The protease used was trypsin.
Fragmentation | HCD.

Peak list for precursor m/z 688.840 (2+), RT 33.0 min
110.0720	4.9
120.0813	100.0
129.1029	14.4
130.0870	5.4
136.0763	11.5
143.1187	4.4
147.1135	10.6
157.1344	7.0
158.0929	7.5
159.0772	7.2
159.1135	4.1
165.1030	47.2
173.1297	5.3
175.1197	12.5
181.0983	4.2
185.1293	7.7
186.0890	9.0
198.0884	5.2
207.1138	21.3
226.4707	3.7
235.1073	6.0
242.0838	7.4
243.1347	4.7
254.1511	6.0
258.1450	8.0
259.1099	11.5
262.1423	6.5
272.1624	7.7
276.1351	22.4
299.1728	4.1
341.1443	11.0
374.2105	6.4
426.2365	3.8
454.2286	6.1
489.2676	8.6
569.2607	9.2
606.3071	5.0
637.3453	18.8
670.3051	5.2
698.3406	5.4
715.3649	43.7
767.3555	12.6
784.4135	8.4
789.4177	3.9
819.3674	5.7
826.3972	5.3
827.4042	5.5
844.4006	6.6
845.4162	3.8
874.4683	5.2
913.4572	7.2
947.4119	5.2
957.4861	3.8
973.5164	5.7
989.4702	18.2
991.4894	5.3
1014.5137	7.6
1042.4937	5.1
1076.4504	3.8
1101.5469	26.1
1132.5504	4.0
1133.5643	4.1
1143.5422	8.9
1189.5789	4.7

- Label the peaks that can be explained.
  147.1135: y1 +K
262.1423: y2 +D
489.2676: y4 +NI
715.3649: y6 +PE
844.4006: y7 +E
957.4861: y8 +L
1014.5137: y9 +G
1101.5469: y10 +S
276.1351: b2 +FQ
129.1029: y1-H2O
130.0870: y1-NH3
698.3406: y6-NH3
826.3972: y7-H2O
606.3071: y11-H2O++
259.1099: b2-NH3
243.1347: internal LE
258.1450: internal SGL
341.1443: internal PEN
454.2286: internal PENI
569.2607: internal PENID
120.0813: F immonium
827.4042: y7-H2O isotope

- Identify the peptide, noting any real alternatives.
  FQSGLEPENIDK
Estimated confidence: 0.99